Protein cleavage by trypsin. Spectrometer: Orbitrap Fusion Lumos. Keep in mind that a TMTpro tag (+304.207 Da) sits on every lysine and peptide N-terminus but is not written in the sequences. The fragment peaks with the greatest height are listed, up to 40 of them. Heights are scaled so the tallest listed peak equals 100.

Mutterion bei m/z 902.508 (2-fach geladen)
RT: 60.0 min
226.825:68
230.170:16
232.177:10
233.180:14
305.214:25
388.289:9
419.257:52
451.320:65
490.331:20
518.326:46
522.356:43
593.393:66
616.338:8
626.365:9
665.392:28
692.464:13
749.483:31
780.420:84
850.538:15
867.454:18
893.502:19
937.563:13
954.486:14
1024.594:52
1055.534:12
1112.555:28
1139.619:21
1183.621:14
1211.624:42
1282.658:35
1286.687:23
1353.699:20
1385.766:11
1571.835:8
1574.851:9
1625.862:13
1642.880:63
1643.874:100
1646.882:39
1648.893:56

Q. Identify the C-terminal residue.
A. It is lysine (K).

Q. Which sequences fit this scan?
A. NVFDSSTGVAAK
Conf.: very strong, 99%

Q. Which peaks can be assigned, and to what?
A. 780.420 (b4); 593.393 (y3); 451.320 (y1); 1024.594 (y8); 419.257 (b1); 518.326 (b2); 522.356 (y2); 1211.624 (b9); 1282.658 (b10); 749.483 (y5); 1112.555 (b8); 665.392 (b3); 305.214 (tag ion); 1286.687 (y10); 1139.619 (y9); 1353.699 (b11); 490.331 (a2); 893.502 (prec-H2O++); 867.454 (b5); 850.538 (y6); 1183.621 (a9); 954.486 (b6); 937.563 (y7); 692.464 (y4); 1055.534 (b7); 1385.766 (y11)